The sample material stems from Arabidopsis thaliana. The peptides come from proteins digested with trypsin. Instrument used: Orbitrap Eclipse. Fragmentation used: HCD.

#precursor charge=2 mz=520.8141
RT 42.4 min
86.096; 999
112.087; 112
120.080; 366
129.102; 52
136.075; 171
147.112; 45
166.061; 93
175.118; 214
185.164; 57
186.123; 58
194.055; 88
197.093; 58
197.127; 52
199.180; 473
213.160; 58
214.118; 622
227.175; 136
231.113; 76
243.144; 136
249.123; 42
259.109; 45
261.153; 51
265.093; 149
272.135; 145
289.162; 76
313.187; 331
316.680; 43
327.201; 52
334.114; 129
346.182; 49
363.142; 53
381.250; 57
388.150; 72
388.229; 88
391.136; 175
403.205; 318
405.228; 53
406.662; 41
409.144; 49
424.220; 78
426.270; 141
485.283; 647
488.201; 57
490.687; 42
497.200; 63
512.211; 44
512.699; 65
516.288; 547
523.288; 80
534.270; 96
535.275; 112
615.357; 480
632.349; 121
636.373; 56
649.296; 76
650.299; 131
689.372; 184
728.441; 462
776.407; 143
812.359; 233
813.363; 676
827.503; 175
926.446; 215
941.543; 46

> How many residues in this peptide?
Number of residues: 11.

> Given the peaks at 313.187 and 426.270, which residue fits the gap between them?
The spacing of 113.083 matches leucine or isoleucine (L/I), whose residue mass is 113.084.

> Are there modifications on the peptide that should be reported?
No, nothing to report.

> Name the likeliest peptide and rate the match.
VNVLVIGGGGR - high, 99%

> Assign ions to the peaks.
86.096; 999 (imm(L/I))
112.087; 112 (imm(R-NH3))
120.080; 366 (unknown)
129.102; 52 (unknown)
136.075; 171 (unknown)
147.112; 45 (unknown)
166.061; 93 (unknown)
175.118; 214 (y1)
185.164; 57 (VL-CO internal)
186.123; 58 (a2)
194.055; 88 (unknown)
197.093; 58 (b2-NH3)
197.127; 52 (unknown)
199.180; 473 (unknown)
213.160; 58 (VL internal)
214.118; 622 (b2)
227.175; 136 (unknown)
231.113; 76 (unknown)
243.144; 136 (unknown)
249.123; 42 (unknown)
259.109; 45 (unknown)
261.153; 51 (unknown)
265.093; 149 (unknown)
272.135; 145 (y3-NH3)
289.162; 76 (y3)
313.187; 331 (b3)
316.680; 43 (unknown)
327.201; 52 (NVL internal)
334.114; 129 (unknown)
346.182; 49 (y4)
363.142; 53 (unknown)
381.250; 57 (unknown)
388.150; 72 (unknown)
388.229; 88 (unknown)
391.136; 175 (unknown)
403.205; 318 (y5)
405.228; 53 (unknown)
406.662; 41 (unknown)
409.144; 49 (unknown)
424.220; 78 (unknown)
426.270; 141 (b4)
485.283; 647 (unknown)
488.201; 57 (unknown)
490.687; 42 (unknown)
497.200; 63 (unknown)
512.211; 44 (unknown)
512.699; 65 (unknown)
516.288; 547 (y6)
523.288; 80 (unknown)
534.270; 96 (unknown)
535.275; 112 (unknown)
615.357; 480 (y7)
632.349; 121 (unknown)
636.373; 56 (unknown)
649.296; 76 (unknown)
650.299; 131 (unknown)
689.372; 184 (unknown)
728.441; 462 (y8)
776.407; 143 (unknown)
812.359; 233 (unknown)
813.363; 676 (unknown)
827.503; 175 (y9)
926.446; 215 (unknown)
941.543; 46 (y10)